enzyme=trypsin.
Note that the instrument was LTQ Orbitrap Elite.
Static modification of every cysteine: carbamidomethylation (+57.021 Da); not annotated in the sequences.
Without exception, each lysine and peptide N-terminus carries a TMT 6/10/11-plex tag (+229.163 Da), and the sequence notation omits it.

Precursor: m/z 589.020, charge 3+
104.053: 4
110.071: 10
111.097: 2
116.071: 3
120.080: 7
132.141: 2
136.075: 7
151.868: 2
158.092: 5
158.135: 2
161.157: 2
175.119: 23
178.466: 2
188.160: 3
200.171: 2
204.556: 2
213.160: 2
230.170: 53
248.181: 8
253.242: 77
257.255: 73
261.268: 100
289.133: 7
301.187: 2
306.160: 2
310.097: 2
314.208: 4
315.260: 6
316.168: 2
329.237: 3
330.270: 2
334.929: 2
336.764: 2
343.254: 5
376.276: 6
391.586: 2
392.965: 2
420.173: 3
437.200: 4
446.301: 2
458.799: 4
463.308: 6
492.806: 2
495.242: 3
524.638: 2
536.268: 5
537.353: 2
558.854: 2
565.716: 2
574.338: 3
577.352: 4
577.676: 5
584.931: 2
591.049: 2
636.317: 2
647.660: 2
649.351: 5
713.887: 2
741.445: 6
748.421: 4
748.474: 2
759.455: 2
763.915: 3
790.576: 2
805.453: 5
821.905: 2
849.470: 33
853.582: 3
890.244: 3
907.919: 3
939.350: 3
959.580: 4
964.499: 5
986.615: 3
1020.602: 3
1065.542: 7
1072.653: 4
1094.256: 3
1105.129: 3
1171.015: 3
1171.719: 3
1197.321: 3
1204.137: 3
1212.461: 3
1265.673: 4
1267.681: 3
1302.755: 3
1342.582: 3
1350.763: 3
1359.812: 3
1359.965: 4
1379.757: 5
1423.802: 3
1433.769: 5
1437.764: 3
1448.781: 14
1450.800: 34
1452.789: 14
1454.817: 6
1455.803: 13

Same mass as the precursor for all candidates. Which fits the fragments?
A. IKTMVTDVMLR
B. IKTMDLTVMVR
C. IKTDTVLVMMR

Answer: C
b and y ions that find a matching peak: 4 for A, 4 for B and 12 for C.

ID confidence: 99%
What each peak is: cleaved tag = 230.170; y7 = 849.470; y1 = 175.119; y2-NH3 = 289.133; y9 = 1065.542; a1 = 315.260; y5 = 649.351; y8 = 964.499; b1 = 343.254; y4 = 536.268; y1-NH3 = 158.092; imm(M) = 104.053; y3 = 437.200; b4(2+) = 458.799; y6 = 748.421; y3-NH3 = 420.173; b6(2+) = 558.854; y2 = 306.160